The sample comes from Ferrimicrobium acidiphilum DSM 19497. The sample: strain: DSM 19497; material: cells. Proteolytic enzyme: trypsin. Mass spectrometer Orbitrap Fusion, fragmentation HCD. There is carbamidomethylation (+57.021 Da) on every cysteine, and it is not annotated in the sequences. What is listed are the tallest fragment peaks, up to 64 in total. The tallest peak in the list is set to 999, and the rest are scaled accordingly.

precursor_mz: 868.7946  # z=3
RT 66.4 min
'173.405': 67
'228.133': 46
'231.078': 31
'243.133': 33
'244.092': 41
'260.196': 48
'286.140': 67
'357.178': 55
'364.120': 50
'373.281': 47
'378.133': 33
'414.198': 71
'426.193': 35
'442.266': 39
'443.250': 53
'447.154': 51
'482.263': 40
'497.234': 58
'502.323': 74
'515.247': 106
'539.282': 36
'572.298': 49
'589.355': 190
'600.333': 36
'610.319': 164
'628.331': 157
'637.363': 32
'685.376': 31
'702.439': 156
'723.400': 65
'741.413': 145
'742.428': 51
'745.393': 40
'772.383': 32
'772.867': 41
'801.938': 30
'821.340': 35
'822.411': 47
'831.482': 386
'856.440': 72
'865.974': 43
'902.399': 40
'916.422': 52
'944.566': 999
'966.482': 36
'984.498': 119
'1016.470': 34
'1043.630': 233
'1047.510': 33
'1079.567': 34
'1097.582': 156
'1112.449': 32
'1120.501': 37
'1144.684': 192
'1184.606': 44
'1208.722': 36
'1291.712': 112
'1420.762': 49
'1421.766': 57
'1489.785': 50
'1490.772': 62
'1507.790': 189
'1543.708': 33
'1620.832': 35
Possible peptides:
1. ADVQTLLDQISEM(+15.99)TVIELSELLK - near certain, 99%
Chemical formula: C113H194N26O41S
Error: +0.2 ppm
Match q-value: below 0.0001
Taxon: Ferrimicrobium acidiphilum
Observed mass: 2603.362 Da
Fragment matches:
- y8+, 944.57
- y7+, 831.48
- y9+, 1043.63
- y10+, 1144.68
- y5+, 589.36
- y13+, 1507.79
- b6-H2O+, 610.32
- b6+, 628.33
- y6+, 702.44
- b10+, 1097.58
- b7+, 741.41
- b9+, 984.50
- y11+, 1291.71
- b5+, 515.25
- y4+, 502.32
- b8+, 856.44
- b4+, 414.20
- b3+, 286.14
- b7-H2O+, 723.40
- y13-NH3+, 1490.77
- b5-H2O+, 497.23
- y12+ isotope, 1421.77
- LDQ internal, 357.18
- TLLD internal, 443.25
- SEM(+15.99) internal, 364.12
- y13-H2O+, 1489.79
- y12+, 1420.76
- y2+, 260.20
- y3+, 373.28
- VQ internal, 228.13
- b11+, 1184.61
- DQ internal, 244.09
- y13-H2O++, 745.39
- VQTL internal, 442.27
- b9-H2O+, 966.48
- a6+, 600.33
- b10-H2O+, 1079.57
- IE internal, 243.13
- EM(+15.99)T internal, 378.13
- y11-H2O++, 637.36
- y14-H2O++, 801.94